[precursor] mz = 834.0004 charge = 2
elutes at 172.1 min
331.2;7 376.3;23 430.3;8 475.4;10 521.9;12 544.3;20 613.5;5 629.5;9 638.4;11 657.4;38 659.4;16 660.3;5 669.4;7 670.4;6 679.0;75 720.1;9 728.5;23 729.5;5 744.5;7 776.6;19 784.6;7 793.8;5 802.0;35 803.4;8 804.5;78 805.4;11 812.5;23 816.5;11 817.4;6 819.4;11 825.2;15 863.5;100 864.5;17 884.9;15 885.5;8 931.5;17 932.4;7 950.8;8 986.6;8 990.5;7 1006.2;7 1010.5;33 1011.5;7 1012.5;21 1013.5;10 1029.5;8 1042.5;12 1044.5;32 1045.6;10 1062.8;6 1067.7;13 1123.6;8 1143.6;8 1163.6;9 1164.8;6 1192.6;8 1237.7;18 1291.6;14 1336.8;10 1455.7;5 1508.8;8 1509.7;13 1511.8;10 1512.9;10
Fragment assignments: 376.3 -> y1 +K[+229.1629], 475.4 -> y2 +V, 638.4 -> y3 +Y, 863.5 -> y5 +PQ, 1010.5 -> y6 +F, 1123.6 -> y7 +L, 1237.7 -> y8 +N, 1336.8 -> y9 +V, 669.4 -> y9++, 331.2 -> b1 +[+229.1629]-T, 430.3 -> b2 +V, 544.3 -> b3 +N, 657.4 -> b4 +L, 804.5 -> b5 +F, 1029.5 -> b7 +PQ, 1192.6 -> b8 +Y, 1291.6 -> b9 +V, 1012.5 -> b7-NH3, 629.5 -> a4, 825.2 -> p-H2O++, 805.4 -> b5 isotope, 864.5 -> y5 isotope, 1013.5 -> b7-NH3 isotope
Suggested sequence: [+229.1629]-TVNLFPQYVK[+229.1629] [0.99]
PTMs: a TMT 6/10/11-plex tag on the N-terminus and a TMT 6/10/11-plex tag on K10
Formula: C74[13C]8H129N15[15N]2O19
Error: +0.2 ppm
Intensity explained: 49%
Protein: Secernin-3 (Scrn3, Q3TMH2)

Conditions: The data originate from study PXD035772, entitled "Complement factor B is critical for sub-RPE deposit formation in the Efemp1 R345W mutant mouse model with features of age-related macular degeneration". The sample was taken from Mus musculus. Proteins were digested with trypsin. The instrument in this experiment was Orbitrap Fusion Lumos; ions were fragmented by CID. The fragment scans are low resolution (about ±0.5 m/z).